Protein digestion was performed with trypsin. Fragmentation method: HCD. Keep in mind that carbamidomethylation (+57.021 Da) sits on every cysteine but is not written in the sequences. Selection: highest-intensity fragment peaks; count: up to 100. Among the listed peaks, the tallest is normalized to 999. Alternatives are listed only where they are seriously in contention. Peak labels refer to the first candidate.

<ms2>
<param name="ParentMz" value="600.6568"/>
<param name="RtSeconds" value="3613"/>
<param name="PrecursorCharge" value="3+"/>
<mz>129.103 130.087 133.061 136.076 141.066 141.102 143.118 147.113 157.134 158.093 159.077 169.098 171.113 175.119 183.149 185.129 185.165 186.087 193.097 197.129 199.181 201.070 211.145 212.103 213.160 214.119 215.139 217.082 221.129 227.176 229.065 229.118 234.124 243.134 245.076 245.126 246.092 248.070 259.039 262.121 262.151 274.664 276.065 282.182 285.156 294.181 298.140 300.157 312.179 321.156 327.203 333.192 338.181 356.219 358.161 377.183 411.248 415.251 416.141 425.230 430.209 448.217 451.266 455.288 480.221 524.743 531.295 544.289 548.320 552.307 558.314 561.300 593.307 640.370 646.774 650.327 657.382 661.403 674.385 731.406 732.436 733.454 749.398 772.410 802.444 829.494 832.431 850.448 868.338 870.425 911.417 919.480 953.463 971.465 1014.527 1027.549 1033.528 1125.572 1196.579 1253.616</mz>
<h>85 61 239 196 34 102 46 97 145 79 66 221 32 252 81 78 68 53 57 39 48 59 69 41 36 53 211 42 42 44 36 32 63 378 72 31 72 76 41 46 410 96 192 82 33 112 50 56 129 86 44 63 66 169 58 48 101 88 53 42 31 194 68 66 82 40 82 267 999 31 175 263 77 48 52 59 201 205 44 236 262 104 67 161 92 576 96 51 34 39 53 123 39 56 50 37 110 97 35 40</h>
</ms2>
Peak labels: 175.119 y_1; 338.181 y_2; 451.266 y_3; 548.320 y_4; 274.664 y_4++; 661.403 y_5; 732.436 y_6; 829.494 y_7; 415.251 y_7++; 243.134 b_2; 356.219 b_3; 455.288 b_4; 640.370 b_6; 870.425 b_8; 971.465 b_9; 158.093 y_1-NH3; 321.156 y_2-NH3; 531.295 y_4-NH3; 1027.549 y_9-H2O; 552.307 b_5-NH3; 953.463 b_9-H2O; 215.139 a_2; 282.182 int PAL; 285.156 int VNA; 327.203 int IVN; 416.141 int NADD; 136.076 imm. Y
Candidate sequences:
#1 LEIVNADDTPALPIYR, 0.99
PTMs: none | Elemental formula: C81H130N20O26 | Calculated monoisotopic mass: 1798.9465 Da | Precursor error: +1.1 ppm | Bond coverage: 12 of 15 | Observed mass: 1798.949 Da | Residues whose order the peaks leave open: L1-E2, N5-A6
Probably co-isolated: VDQHIGVTFAGLIADSR (3+, m/z 600.32): 262.151 y_2; 448.217 y_4; 480.221 b_4; 561.300 y_5; 593.307 b_5; 650.327 b_6; 674.385 y_6; 731.406 y_7; 749.398 b_7; 802.444 y_8; 850.448 b_8; 1125.572 b_11